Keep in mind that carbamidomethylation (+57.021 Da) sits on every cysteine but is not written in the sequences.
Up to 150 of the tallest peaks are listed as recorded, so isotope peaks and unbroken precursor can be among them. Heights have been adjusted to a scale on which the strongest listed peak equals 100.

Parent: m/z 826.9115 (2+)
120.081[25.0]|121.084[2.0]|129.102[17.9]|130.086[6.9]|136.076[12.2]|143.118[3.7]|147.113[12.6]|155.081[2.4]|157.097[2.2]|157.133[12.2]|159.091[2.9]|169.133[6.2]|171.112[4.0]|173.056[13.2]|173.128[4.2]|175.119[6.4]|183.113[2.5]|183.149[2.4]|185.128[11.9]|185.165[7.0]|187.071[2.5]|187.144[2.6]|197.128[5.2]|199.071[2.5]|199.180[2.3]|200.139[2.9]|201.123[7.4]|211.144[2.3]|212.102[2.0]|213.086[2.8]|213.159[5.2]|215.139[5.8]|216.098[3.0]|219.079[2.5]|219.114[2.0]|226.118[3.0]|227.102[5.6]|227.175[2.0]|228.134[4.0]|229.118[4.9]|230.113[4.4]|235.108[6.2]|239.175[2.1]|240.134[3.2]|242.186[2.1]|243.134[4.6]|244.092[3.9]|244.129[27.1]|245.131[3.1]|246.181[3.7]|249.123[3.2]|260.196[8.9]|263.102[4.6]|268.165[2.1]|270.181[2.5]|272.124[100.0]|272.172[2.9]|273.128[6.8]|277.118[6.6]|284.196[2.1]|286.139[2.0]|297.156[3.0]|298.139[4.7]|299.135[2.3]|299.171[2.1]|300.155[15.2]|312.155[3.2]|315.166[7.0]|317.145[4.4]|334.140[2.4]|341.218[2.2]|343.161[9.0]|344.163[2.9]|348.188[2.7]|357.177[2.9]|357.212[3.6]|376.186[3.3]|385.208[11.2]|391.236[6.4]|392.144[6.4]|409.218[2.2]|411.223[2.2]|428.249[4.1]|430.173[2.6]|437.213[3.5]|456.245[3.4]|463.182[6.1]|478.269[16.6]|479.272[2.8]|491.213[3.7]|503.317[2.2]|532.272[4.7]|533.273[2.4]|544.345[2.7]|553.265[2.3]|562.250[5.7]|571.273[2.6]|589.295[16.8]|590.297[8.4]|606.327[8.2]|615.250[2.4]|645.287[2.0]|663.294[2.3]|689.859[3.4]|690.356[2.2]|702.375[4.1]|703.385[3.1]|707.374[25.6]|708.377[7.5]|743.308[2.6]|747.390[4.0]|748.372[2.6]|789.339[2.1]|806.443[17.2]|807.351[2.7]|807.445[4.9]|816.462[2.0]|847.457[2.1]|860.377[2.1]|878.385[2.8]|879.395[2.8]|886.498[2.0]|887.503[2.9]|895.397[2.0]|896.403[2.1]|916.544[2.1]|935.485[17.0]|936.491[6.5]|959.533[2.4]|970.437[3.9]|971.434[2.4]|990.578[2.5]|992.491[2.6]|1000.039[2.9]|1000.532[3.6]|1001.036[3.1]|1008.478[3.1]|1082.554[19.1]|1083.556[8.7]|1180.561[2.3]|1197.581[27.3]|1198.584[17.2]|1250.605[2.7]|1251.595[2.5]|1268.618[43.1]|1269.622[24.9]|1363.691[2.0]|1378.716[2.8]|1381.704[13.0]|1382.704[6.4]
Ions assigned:
  120.081 imm(F)
  121.084 imm(F) 13C
  129.102 y1-H2O
  130.086 y1-NH3
  147.113 y1
  157.097 int(GV)
  173.056 b2
  173.128 int(VT-CO)
  183.113 int(VT-H2O)
  185.165 int(VI-CO)
  187.071 int(AD)
  201.123 int(VT)
  212.102 int(TQ-H2O)
  213.159 int(VI)
  216.098 int(QS)
  219.079 int(SM)
  229.118 int(EV)
  230.113 int(TQ)
  235.108 int(DF-CO)
  242.186 y2-H2O
  244.129 a3
  245.131 int(ML)
  249.123 int(FE-CO)
  260.196 y2
  263.102 int(DF)
  270.181 int(GVI)
  272.124 b3
  273.128 b3 13C
  277.118 int(FE)
  284.196 int(VIA)
  299.135 int(TQS-H2O)
  300.155 int(IAD)
  317.145 int(TQS)
  334.140 int(ADF)
  341.218 int(GVIA)
  357.212 a4
  376.186 int(FEV)
  385.208 b4
  391.236 y3
  392.144 int(DFE)
  428.249 a5
  456.245 b5
  463.182 int(ADFE)
  478.269 y4
  479.272 y4 13C
  491.213 int(DFEV)
  553.265 b6-H2O
  571.273 b6
  589.295 y5-NH3
  590.297 y5-NH3 13C
  606.327 y5
  707.374 y6
  708.377 y6 13C
  806.443 y7
  807.445 y7 13C
  935.485 y8
  936.491 y8 13C
  1082.554 y9
  1083.556 y9 13C
  1180.561 y10-NH3
  1197.581 y10
  1198.584 y10 13C
  1250.605 y11-H2O
  1268.618 y11
  1269.622 y11 13C
  1363.691 y12-H2O
  1381.704 y12
  1382.704 y12 13C
Leading candidate: DGVIADFEVTQSMLK
Probability: 0.99
Theoretical neutral mass: 1651.8127 Da | Precursor mass error: -2.6 ppm | Matched intensity: 70% | Bonds covered: 13 of 14 | Species: Acetivibrio thermocellus | Stretches of unproven order: D1-G2
Likely interfering peptide: ALSNINLHINTGELVALLGPSGSGK, 3+, precursor 825.79. Ions: b2 185.128, y4 348.188, y6 532.272, y8 702.375, y10 886.498

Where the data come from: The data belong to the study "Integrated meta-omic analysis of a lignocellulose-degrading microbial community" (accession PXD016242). The sample: organism: SEM1b microbial consortium (Ruminiclostridium thermocellum, Coprothermobacter proteolyticus, Methanothermobacter thermautotrophicus and others); material: cells from culture; medium: spruce cellulose medium; time: 18 h. Proteins were digested with trypsin. Fragmentation was carried out by HCD, with Q Exactive as the instrument.